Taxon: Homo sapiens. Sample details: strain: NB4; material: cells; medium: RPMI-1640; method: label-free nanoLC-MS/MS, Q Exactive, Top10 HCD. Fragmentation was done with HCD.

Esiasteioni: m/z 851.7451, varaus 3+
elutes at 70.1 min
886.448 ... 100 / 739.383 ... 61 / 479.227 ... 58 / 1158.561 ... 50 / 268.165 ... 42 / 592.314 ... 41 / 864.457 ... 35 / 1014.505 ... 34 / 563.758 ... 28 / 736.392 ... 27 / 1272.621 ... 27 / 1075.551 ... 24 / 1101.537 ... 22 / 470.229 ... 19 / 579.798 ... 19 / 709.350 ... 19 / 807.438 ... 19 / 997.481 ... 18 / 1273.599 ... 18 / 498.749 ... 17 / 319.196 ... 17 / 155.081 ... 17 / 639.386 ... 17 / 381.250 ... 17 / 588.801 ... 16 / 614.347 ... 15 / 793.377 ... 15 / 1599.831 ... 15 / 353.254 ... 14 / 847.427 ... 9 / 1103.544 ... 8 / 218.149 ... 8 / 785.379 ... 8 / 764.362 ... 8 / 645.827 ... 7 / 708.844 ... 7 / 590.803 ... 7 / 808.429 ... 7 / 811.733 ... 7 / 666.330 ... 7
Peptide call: GPGILSMANAGPNTNGSQFFIC[+57.0215]TAK (0.90)
Monoisotopic mass: 2552.2152 Da
Intensity explained: 56%
Backbone bonds with an ion: 10 of 24
Protein match: Peptidyl-prolyl cis-trans isomerase A (PPIA, P62937)
Measured neutral mass: 2552.213 Da
Order not shown by the fragments: G1-P2, G3-N15, A24-K25
Fragment assignments: {"218.149": "y(2)", "319.196": "y(3)", "479.227": "y(4)", "592.314": "y(5)", "739.383": "y(6)", "886.448": "y(7)", "1014.505": "y(8)", "1101.537": "y(9)", "1158.561": "y(10)", "155.081": "b(2)", "997.481": "y(8)-NH3", "498.749": "y(8)-H2O²⁺", "268.165": "internal-PGI", "381.250": "internal-PGIL"}